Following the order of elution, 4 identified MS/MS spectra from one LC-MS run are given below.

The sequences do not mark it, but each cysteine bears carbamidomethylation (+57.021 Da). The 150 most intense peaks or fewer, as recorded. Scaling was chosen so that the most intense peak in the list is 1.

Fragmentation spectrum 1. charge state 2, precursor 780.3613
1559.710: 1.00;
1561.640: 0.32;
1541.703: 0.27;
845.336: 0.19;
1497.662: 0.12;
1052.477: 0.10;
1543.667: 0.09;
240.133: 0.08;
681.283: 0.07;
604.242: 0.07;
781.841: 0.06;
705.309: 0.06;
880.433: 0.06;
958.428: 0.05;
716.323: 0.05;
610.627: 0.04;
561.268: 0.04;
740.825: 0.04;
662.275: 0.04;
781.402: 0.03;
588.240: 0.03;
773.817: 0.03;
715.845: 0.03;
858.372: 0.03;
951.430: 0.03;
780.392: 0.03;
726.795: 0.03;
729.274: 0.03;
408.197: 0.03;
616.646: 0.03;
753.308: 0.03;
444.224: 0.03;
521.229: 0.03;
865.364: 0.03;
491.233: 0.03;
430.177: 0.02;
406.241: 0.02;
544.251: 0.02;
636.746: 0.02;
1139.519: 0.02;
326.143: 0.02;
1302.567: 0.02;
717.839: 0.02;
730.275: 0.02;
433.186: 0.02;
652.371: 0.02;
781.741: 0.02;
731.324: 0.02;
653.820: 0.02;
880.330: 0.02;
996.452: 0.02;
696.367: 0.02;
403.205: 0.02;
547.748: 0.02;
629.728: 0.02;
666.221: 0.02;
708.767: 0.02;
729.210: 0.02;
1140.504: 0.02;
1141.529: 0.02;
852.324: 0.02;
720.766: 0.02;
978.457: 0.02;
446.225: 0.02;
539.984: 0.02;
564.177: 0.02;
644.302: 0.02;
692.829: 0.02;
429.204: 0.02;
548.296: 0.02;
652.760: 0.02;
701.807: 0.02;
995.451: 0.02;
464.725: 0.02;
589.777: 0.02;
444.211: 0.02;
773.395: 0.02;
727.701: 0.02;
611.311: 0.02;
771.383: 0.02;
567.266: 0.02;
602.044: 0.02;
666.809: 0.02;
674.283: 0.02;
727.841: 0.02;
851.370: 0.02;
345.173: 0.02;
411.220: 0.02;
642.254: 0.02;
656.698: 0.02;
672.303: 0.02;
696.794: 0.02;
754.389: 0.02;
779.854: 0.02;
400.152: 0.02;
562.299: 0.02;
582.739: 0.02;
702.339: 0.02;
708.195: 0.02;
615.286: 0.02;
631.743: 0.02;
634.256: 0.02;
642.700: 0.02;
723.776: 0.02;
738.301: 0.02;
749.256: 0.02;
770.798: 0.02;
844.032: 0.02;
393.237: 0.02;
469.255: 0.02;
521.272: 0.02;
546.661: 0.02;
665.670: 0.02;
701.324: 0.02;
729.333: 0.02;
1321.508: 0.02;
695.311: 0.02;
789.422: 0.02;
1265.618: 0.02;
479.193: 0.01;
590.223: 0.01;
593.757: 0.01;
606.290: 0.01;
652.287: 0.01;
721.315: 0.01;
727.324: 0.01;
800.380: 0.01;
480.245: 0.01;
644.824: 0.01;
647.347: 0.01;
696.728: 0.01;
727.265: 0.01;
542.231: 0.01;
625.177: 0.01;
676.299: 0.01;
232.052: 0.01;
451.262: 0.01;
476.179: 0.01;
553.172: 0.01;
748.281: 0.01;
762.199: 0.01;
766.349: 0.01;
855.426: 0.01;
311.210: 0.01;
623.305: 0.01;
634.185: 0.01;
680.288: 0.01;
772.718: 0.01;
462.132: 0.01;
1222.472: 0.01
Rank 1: EKYSGDGGAFQCLK - 90%
PTMs: only the fixed ones
Interpreted peaks: 240.133: b(2)-18, 403.205: b(3)-18, 433.186: b(9)^2, 548.296: y(4), 642.254: b(12)-17^2, 652.287: a(6), 662.275: b(6)-18, 680.288: b(6), 715.845: y(13)^2, 865.364: b(9), 880.433: y(8), 995.451: y(9), 996.452: y(9)+i, 1052.477: y(10), 1139.519: y(11), 1140.504: b(11), 1302.567: y(12), 1559.710: precursor

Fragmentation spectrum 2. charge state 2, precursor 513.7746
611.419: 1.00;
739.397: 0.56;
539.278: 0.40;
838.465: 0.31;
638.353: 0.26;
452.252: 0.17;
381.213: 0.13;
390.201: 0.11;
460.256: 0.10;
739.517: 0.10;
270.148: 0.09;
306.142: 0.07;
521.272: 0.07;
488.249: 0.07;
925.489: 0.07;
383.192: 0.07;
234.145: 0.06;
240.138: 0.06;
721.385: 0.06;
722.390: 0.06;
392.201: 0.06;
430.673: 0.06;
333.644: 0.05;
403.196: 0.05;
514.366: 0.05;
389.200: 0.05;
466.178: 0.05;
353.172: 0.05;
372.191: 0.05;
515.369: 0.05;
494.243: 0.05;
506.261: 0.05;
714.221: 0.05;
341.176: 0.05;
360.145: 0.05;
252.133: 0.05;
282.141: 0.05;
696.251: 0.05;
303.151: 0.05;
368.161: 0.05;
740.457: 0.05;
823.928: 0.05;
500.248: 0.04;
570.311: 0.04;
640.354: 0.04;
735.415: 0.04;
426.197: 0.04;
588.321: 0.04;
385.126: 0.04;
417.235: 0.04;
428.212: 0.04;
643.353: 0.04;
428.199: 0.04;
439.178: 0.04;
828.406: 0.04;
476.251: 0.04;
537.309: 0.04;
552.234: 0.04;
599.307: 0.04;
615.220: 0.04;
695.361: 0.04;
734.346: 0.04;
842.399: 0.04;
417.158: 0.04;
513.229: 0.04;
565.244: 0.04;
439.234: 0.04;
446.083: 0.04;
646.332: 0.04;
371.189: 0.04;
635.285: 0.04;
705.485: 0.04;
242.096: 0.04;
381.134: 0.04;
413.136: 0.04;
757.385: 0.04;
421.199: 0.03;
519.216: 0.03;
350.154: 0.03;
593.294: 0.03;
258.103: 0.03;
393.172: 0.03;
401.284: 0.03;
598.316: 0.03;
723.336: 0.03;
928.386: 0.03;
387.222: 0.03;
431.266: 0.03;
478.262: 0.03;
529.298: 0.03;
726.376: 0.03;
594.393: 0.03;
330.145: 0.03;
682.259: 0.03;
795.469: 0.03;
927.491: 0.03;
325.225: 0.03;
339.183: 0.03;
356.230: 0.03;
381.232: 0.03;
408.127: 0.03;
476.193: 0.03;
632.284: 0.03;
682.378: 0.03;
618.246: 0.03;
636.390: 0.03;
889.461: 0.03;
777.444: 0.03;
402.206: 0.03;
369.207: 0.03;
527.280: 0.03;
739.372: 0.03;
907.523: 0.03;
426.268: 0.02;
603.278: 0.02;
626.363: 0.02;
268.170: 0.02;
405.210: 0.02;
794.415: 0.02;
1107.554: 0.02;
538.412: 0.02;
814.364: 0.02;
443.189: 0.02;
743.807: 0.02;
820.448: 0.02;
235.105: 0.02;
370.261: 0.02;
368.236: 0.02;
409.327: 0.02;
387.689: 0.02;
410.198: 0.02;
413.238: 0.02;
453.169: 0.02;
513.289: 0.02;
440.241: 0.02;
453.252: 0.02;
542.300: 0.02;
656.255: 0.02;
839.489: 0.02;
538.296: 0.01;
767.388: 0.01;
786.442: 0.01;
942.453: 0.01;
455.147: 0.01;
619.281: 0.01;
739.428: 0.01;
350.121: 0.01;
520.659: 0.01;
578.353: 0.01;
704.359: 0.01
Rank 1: TSVTVSAFSK - 99%
PTMs: none
Interpreted peaks: 234.145: y(2), 270.148: y(5)^2, 306.142: internal SAF, 371.189: b(4)-18, 381.213: y(3), 387.222: internal SVTV, 389.200: b(4), 405.210: internal VSAF, 452.252: y(4), 453.252: y(4)+i, 521.272: y(5)-18, 539.278: y(5), 638.353: y(6), 646.332: b(7), 721.385: y(7)-18, 739.397: y(7), 820.448: y(8)-18, 838.465: y(8), 925.489: y(9)

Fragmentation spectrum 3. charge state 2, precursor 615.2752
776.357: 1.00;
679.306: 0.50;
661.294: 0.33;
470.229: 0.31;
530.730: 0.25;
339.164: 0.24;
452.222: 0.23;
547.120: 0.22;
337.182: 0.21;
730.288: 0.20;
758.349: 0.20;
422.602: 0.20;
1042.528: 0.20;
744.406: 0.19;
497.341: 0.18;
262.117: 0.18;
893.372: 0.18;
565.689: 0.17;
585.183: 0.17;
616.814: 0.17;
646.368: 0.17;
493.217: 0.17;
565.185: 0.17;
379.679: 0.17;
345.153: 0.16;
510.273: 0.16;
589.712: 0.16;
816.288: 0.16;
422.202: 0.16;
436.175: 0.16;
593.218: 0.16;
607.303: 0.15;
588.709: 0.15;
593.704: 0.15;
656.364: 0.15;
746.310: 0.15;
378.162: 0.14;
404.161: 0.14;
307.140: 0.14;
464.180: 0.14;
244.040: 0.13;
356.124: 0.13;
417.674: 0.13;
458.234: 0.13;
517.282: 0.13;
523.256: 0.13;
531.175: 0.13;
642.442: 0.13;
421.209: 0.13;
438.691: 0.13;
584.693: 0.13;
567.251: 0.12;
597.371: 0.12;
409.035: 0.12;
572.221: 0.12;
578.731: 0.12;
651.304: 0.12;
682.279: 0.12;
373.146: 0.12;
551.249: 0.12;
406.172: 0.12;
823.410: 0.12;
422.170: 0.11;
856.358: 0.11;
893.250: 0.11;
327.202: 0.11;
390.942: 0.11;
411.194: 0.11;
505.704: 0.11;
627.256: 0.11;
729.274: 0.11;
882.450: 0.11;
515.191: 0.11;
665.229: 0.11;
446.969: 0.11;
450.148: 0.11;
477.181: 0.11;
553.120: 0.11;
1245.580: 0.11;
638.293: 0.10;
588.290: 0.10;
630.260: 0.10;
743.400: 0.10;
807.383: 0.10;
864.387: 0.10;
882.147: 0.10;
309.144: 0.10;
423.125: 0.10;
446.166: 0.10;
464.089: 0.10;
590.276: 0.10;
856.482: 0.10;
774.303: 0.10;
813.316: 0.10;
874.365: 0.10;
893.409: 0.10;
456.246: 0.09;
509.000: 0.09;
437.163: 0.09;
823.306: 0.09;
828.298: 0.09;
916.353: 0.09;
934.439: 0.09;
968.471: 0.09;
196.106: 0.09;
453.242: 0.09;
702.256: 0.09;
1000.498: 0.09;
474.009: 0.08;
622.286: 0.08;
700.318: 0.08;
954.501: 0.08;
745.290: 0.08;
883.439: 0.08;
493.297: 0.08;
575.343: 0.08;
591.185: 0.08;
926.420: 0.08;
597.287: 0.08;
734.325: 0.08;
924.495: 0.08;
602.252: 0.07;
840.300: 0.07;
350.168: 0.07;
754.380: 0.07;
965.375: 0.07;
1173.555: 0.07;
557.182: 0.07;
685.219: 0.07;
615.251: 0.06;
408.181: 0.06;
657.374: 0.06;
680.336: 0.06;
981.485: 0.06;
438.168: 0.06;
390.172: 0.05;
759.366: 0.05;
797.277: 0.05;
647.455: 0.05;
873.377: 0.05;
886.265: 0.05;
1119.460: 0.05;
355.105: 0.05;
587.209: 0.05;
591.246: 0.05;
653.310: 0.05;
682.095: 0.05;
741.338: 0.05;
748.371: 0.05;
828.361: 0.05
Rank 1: [Gln->pyro-Glu]-QINDPGSIDCK - 99%
PTMs: cyclisation to pyroglutamate on the N-terminus
Interpreted peaks: 307.140: y(2), 339.164: b(3), 379.679: y(7)-18^2, 404.161: y(3)-18, 422.170: y(3), 436.175: b(4)-18, 437.163: b(4)-17, 438.168: b(4)-17+i, 551.249: b(5), 591.246: b(6)-17, 622.286: y(5), 661.294: y(6)-18, 679.306: y(6), 758.349: y(7)-18, 776.357: y(7), 873.377: y(8)-18, 874.365: y(8)-17

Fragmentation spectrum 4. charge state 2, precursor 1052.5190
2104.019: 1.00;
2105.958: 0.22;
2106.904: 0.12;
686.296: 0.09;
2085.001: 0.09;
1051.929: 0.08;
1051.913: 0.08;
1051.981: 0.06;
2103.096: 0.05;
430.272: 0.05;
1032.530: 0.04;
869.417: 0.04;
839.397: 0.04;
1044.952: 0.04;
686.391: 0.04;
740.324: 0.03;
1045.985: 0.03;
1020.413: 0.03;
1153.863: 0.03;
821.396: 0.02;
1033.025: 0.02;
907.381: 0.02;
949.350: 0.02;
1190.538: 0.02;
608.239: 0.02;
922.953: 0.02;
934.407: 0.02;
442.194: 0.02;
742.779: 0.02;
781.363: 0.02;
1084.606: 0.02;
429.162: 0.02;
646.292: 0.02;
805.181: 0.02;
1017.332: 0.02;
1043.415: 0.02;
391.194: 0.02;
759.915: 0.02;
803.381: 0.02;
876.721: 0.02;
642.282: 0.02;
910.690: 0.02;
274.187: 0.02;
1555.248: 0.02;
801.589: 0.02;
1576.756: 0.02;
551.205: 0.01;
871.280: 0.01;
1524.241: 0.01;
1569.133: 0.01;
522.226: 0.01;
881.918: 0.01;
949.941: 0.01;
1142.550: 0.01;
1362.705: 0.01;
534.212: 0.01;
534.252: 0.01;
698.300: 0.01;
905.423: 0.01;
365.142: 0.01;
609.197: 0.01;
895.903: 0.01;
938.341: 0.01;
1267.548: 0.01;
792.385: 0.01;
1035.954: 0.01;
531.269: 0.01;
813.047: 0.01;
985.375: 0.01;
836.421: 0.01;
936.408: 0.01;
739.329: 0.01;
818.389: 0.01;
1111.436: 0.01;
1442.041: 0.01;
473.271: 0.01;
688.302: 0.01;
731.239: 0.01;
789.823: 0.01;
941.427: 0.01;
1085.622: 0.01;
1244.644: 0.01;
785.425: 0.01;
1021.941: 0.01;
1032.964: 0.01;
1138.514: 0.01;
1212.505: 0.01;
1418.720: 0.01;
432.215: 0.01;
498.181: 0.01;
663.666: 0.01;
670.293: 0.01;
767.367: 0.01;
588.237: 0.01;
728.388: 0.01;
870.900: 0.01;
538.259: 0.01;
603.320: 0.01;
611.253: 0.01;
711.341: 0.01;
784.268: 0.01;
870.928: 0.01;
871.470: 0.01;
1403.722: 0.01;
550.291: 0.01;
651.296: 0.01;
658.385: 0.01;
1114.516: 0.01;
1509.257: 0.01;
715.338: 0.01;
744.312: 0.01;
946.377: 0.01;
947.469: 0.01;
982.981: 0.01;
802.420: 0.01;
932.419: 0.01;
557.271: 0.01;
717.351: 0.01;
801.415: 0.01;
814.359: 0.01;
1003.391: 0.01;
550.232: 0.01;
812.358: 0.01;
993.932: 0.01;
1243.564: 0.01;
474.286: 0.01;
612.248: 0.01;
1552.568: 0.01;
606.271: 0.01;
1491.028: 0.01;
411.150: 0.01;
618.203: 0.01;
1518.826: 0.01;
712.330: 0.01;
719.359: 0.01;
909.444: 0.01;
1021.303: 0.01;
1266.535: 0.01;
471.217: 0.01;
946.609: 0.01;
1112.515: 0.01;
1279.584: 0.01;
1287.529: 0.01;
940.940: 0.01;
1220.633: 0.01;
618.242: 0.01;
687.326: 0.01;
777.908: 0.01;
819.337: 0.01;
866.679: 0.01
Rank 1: DPESSAVGNYGILDQQAALR - 90%
PTMs: none
Interpreted peaks: 411.150: b(4)-18, 429.162: b(4), 430.272: y(4), 498.181: b(5)-18, 686.296: b(7), 686.391: y(6), 801.415: y(7), 802.420: y(7)+i, 1003.391: b(10)-17, 1020.413: b(10), 1084.606: y(10), 1190.538: b(12), 1418.720: y(13), 2104.019: precursor

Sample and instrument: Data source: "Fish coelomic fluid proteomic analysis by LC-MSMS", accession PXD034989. Digested with trypsin. MS instrument: timsTOF Pro.